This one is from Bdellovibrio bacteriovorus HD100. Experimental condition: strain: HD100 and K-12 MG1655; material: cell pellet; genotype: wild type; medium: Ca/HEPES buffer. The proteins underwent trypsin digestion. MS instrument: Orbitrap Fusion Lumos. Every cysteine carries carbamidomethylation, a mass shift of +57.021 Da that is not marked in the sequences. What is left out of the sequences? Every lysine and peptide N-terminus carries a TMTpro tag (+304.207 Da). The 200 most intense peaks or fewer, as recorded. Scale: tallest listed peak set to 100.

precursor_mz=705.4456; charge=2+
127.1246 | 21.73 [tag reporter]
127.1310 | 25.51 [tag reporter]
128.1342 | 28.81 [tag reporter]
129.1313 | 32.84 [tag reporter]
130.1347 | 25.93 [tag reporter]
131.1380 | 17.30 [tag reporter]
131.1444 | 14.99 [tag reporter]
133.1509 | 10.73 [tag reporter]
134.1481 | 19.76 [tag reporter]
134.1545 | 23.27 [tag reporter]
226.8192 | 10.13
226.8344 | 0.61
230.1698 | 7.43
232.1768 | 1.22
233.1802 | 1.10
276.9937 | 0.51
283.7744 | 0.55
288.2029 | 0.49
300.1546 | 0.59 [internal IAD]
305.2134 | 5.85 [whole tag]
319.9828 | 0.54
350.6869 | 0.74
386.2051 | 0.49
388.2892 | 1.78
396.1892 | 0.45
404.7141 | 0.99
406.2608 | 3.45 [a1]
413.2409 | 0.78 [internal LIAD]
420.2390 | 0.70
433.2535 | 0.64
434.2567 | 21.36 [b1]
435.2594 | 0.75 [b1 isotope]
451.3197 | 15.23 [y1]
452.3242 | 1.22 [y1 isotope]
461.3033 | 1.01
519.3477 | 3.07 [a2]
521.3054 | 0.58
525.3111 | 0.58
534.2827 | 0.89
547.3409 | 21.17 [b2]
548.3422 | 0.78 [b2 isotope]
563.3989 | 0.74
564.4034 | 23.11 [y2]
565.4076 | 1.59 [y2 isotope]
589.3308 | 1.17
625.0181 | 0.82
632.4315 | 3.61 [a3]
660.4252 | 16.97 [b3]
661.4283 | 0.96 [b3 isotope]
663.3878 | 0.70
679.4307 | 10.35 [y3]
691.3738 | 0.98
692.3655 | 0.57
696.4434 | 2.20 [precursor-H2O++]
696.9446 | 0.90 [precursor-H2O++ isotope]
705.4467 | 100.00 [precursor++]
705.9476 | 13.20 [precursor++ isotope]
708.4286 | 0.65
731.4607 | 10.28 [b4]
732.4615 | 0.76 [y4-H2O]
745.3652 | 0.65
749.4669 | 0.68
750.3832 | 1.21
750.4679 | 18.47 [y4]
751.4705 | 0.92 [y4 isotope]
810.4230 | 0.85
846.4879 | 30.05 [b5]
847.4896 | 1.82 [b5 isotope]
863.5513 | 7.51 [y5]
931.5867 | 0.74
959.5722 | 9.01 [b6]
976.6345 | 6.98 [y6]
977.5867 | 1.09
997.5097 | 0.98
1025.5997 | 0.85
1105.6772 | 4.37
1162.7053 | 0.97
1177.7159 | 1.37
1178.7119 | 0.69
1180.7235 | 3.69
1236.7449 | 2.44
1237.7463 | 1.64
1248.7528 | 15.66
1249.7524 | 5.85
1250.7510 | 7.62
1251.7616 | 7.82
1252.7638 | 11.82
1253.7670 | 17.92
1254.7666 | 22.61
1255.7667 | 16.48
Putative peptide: ELIADLK
Certainty: 99%
Could also be: none
Formula: C52[13C]14H114N10[15N]4O18
Theoretical neutral mass: 1408.8787 Da
Precursor error: -1.4 ppm
Share of listed intensity explained: 77%
Cleavages seen: 6 of 6
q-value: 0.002
Precursor neutral mass: 1408.877 Da